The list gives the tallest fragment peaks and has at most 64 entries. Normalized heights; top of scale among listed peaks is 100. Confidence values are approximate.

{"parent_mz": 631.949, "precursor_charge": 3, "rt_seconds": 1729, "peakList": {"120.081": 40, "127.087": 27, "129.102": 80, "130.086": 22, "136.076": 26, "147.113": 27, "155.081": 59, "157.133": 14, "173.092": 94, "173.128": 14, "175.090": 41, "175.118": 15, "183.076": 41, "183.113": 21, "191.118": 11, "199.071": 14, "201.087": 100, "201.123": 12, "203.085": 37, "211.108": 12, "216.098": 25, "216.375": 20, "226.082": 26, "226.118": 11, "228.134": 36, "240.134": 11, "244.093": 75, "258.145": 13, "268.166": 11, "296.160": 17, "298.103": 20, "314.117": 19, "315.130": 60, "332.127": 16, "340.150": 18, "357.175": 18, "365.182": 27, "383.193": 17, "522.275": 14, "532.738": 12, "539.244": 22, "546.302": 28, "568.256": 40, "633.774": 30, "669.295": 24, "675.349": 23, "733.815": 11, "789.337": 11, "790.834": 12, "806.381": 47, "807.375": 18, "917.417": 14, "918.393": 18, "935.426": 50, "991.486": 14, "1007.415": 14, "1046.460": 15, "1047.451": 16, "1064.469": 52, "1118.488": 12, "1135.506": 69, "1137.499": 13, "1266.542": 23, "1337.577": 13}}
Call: EALNEAMAEEMERNEK
Match confidence: 99%
Competing matches: -
PTMs: none; Chemical formula: C75H124N22O31S2; Calculated monoisotopic mass: 1892.8244 Da; Matched intensity: 70%; Bonds covered: 11 of 15; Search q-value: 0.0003; Measured neutral mass: 1892.825 Da
Peaks accounted for: 129.10 = y_1-H2O; 130.09 = y_1-NH3; 147.11 = y_1; 173.09 = a_2; 175.09 = int(AM-CO); 183.08 = b_2-H2O; 201.09 = b_2; 203.09 = int(AM); 216.10 = int(NE-CO); 226.08 = int(NE-H2O); 228.13 = int(LN); 244.09 = int(NE); 258.15 = y_2-H2O; 296.16 = b_3-H2O; 314.12 = int(EAM-H2O); 315.13 = int(NEA); 332.13 = int(EAM); 357.18 = int(LNE); 532.74 = y_8++; 539.24 = b_5-H2O; 546.30 = y_4; 568.26 = y_9++; 633.77 = y_10++; 669.30 = y_11++; 733.82 = y_12++; 790.83 = y_13++; 806.38 = y_6; 917.42 = y_7-H2O; 918.39 = y_7-NH3; 935.43 = y_7; 1046.46 = y_8-H2O; 1064.47 = y_8; 1118.49 = y_9-NH3; 1135.51 = y_9; 1266.54 = y_10; 1337.58 = y_11

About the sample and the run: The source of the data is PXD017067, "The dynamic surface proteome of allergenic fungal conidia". Conditions of this sample: organism: Alternaria alternata; material: resting conidia. Digested with trypsin. Acquisition instrument: Q Exactive.